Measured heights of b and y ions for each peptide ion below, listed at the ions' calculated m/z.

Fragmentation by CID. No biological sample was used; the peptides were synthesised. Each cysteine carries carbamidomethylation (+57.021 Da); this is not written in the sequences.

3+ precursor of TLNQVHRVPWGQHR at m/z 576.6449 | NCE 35
• 948.537;10 "b8"
• 879.458;5 "y7"
• 849.469;3 "b7"
• 813.940;2 "y13^2+"
• 780.390;49 "y6"
• 777.408;12 "b13^2+"
• 757.398;100 "y12^2+"
• 708.878;3 "b12^2+"
• 700.376;26 "y11^2+"
• 693.368;7 "b6"
• 683.337;8 "y5"
• 644.849;2 "b11^2+"
• 636.347;33 "y10^2+"
• 616.338;2 "b10^2+"
• 586.813;48 "y9^2+"
• 556.309;11 "b5"
• 523.299;6 "b9^2+"
• 518.283;16 "y8^2+"
• 497.258;10 "y4"
• 474.772;39 "b8^2+"
• 457.241;5 "b4"
• 440.236;5 "y3"
• 425.238;21 "b7^2+"
• 390.699;18 "y6^2+"
• 342.172;2 "y5^2+"
• 329.182;2 "b3"
• 312.178;2 "y2"
• 215.139;7 "b2"
• 175.119;4 "y1"

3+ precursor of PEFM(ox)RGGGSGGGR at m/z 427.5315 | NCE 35
• 848.372;5 "b8"
• 791.350;7 "b7"
• 734.329;7 "b6"
• 677.308;16 "b5"
• 604.280;32 "y8"
• 553.738;3 "b12^2+"
• 547.258;10 "y7"
• 527.746;1 "y11^2+"
• 525.227;2 "b11^2+"
• 496.716;19 "b10^2+"
• 490.237;34 "y6"
• 468.206;52 "b9^2+"
• 454.212;5 "y10^2+"
• 433.215;10 "y5"
• 396.179;70 "b7^2+"
• 380.694;1 "y9^2+"
• 374.171;10 "b3"
• 367.668;37 "b6^2+"
• 346.183;53 "y4"
• 339.157;100 "b5^2+"
• 302.644;11 "y8^2+"
• 289.162;14 "y3"
• 274.133;2 "y7^2+"
• 245.622;8 "y6^2+"
• 232.140;2 "y2"
• 227.103;3 "b2"
• 217.111;9 "y5^2+"
• 175.119;2 "y1"
• 145.085;2 "y3^2+"

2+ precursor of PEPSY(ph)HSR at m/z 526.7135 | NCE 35
• 955.367;2 "y7"
• 826.324;99 "y6"
• 791.276;3 "b6"
• 729.272;3 "y5"
• 654.217;2 "b5"
• 478.187;9 "y7^2+"
• 413.666;100 "y6^2+"
• 399.210;8 "y3"
• 365.139;2 "y5^2+"
• 324.155;2 "b3"
• 262.151;3 "y2"
• 227.103;26 "b2"
• 175.119;1 "y1"

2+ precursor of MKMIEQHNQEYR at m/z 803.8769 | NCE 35
• 1432.635;7 "b11"
• 1347.611;28 "y10"
• 1269.571;40 "b10"
• 1216.571;44 "y9"
• 1140.529;11 "b9"
• 1103.486;100 "y8"
• 1012.470;16 "b8"
• 974.444;86 "y7"
• 898.427;29 "b7"
• 846.385;85 "y6"
• 761.368;25 "b6"
• 738.357;20 "y11^2+"
• 716.821;2 "b11^2+"
• 709.326;52 "y5"
• 674.309;89 "y10^2+"
• 635.289;1 "b10^2+"
• 633.310;22 "b5"
• 608.789;12 "y9^2+"
• 595.283;22 "y4"
• 552.247;4 "y8^2+"
• 504.267;18 "b4"
• 487.726;2 "y7^2+"
• 467.225;12 "y3"
• 449.717;3 "b7^2+"
• 391.183;20 "b3"
• 338.182;45 "y2"
• 260.143;5 "b2"

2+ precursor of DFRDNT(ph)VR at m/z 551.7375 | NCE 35
• 928.356;4 "b7"
• 829.288;2 "b6"
• 684.271;2 "y5"
• 648.274;2 "b5"
• 569.244;5 "y4"
• 534.231;31 "b4"
• 494.224;100 "y7^2+"
• 455.201;2 "y3"
• 420.690;2 "y6^2+"
• 419.204;4 "b3"
• 274.187;44 "y2"
• 175.119;13 "y1"

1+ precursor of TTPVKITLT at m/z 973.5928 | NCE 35
• 854.535;100 "b8"
• 771.497;20 "y7"
• 741.451;18 "b7"
• 640.403;29 "b6"
• 575.376;7 "y5"
• 527.319;3 "b5"
• 399.224;2 "b4"

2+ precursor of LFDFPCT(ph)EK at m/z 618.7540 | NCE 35
• 1123.417;4 "y8"
• 1090.395;4 "b8"
• 976.348;96 "y7"
• 961.353;1 "b7"
• 861.321;44 "y6"
• 780.339;5 "b6"
• 714.253;100 "y5"
• 562.212;27 "y8^2+"
• 523.255;24 "b4"
• 488.678;18 "y7^2+"
• 457.169;9 "y3"
• 431.164;12 "y6^2+"
• 376.187;48 "b3"
• 357.630;7 "y5^2+"
• 276.155;4 "y2"
• 261.160;28 "b2"

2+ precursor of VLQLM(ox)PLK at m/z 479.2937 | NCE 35
• 858.512;4 "y7"
• 811.475;18 "b7"
• 745.428;100 "y6"
• 698.391;5 "b6"
• 617.369;42 "y5"
• 601.338;19 "b5"
• 504.285;16 "y4"
• 454.302;6 "b4"
• 429.760;19 "y7^2+"
• 373.217;30 "y6^2+"
• 357.250;31 "y3"
• 341.218;18 "b3"
• 213.160;31 "b2"
• 147.113;5 "y1"

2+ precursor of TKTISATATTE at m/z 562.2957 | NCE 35
• 976.531;50 "b10"
• 894.441;38 "y9"
• 875.483;82 "b9"
• 793.394;10 "y8"
• 774.436;48 "b8"
• 703.398;85 "b7"
• 680.310;87 "y7"
• 602.351;98 "b6"
• 593.278;31 "y6"
• 531.314;71 "b5"
• 522.241;100 "y5"
• 511.772;1 "y10^2+"
• 488.769;24 "b10^2+"
• 444.282;69 "b4"
• 438.245;4 "b9^2+"
• 421.193;29 "y4"
• 387.721;3 "b8^2+"
• 352.203;1 "b7^2+"
• 350.156;30 "y3"
• 331.198;6 "b3"
• 249.108;49 "y2"
• 230.150;19 "b2"